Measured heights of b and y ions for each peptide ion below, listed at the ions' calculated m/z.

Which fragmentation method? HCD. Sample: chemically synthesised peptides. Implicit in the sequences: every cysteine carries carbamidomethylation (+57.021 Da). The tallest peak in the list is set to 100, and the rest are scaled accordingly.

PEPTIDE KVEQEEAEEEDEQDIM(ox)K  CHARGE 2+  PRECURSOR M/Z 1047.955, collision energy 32
147.113	20	y1
228.171	16	b2
294.148	100	y2
357.213	28	b3
407.232	39	y3
485.272	11	b4
522.259	28	y4
536.743	2	b9++
601.265	5	b10++
614.314	25	b5
650.318	13	y5
658.778	3	b11++
723.299	3	b12++
743.357	34	b6
779.360	20	y6
814.394	28	b7
844.842	10	b14++
894.387	15	y7
943.437	34	b8
1023.430	13	y8
1072.479	23	b9
1152.473	18	y9
1201.522	20	b10
1281.515	16	y10
1316.549	26	b11
1352.552	16	y11
1445.591	15	b12
1481.595	13	y12
1573.650	5	b13
1610.637	8	y13
1688.677	23	b14
1738.696	3	y14
1801.761	11	b15
1867.739	5	y15
1966.807	3	y16

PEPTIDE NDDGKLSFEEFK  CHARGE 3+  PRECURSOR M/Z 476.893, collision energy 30
147.113	60	y1
230.077	15	b2
294.181	71	y2
350.171	16	y5++
423.224	23	y3
514.277	11	y8++
542.787	48	y9++
552.266	100	y4
600.301	32	y10++
657.814	31	y11++
699.335	47	y5
786.367	72	y6
899.451	61	y7

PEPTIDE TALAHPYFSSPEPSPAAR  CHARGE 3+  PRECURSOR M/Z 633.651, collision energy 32
173.092	7	b2
175.119	4	y1
207.627	5	y4++
286.176	3	b3
299.669	18	y6++
357.213	1	b4
412.717	8	y8++
414.246	19	y4
451.232	1	b8++
494.272	17	b5
501.278	8	y5
598.331	100	y6
727.373	7	y7
754.388	5	b7
824.426	19	y8
901.457	6	b8
911.458	2	y9
988.489	4	b9
998.490	1	y10
1075.521	9	b10
1301.616	4	b12
1405.675	1	y13

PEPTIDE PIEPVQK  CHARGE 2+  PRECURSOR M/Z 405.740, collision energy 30
147.113	28	y1
211.144	53	b2
275.171	34	y2
340.187	45	b3
374.240	11	y3
437.239	18	b4
471.293	100	y4
536.308	16	b5
600.335	49	y5
664.366	2	b6
713.419	47	y6

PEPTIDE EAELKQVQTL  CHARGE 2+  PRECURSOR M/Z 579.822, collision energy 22
132.102	16	y1
201.087	11	b2
233.150	100	y2
330.130	13	b3
361.208	18	y3
443.214	9	b4
463.751	17	b8++
479.782	5	y8++
514.275	44	b9++
571.309	57	b5
588.335	5	y5
716.430	22	y6
798.436	23	b7
829.514	17	y7
926.494	62	b8
958.557	14	y8
1027.542	7	b9

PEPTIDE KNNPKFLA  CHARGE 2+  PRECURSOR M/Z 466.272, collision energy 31
203.139	89	y2
243.145	19	b2
291.672	6	b5++
350.207	6	y3
357.188	66	b3
365.206	43	b6++
421.748	47	b7++
454.241	30	b4
478.302	13	y4
575.355	74	y5
582.336	100	b5
689.398	26	y6
729.404	57	b6
803.441	32	y7
842.488	11	b7